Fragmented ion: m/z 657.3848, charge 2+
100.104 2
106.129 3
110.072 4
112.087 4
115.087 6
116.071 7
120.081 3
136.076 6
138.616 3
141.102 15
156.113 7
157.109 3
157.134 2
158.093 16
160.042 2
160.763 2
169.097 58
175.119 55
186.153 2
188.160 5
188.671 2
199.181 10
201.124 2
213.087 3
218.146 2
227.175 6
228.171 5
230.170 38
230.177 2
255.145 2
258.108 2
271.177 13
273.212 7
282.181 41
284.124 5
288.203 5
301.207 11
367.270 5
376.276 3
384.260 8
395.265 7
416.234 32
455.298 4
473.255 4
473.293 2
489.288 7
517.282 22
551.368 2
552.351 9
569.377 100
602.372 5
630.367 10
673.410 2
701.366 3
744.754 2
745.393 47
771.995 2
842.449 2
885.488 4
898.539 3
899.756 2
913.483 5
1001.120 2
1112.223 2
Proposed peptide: (tmt)-ADTLDPALLR
Estimated confidence: confident
Alternatives: none found
Monoisotopic mass: 1312.7554 Da; Precursor error: -0.2 ppm; Matched intensity: 84%; Bond coverage: 9 of 9; Observed mass: 1312.755 Da; Stretches of unproven order: none
Fragment assignments: {"569.377": "y5", "169.097": "int(PA)", "175.119": "y1", "745.393": "b5", "282.181": "int(PAL)", "230.170": "tag ion", "416.234": "b2", "517.282": "b3", "158.093": "y1-NH3", "141.102": "int(PA-CO)", "271.177": "y2-NH3", "301.207": "b1", "199.181": "int(LL-CO)", "630.367": "b4", "552.351": "y5-NH3", "384.260": "y3-NH3", "273.212": "a1", "395.265": "int(PALL)", "489.288": "a3", "227.175": "int(LL)", "284.124": "int(DPA)", "913.483": "b7", "602.372": "a4", "288.203": "y2", "885.488": "a7", "112.087": "imm R-NH3", "455.298": "y4-NH3", "157.109": "y1-H2O", "213.087": "int(DP)", "898.539": "y8", "842.449": "b6"}

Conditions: This sample is of Drosophila melanogaster origin. Sample conditions: material: whole embryos; time: 3-5 h after egg laying (post-MZT); extract: iPOND streptavidin pull-down of EdU-labelled nascent chromatin; multiplexed conditions: EdU pulse and thymidine chase replicates. Protease: trypsin. For these spectra the fragmentation method was HCD.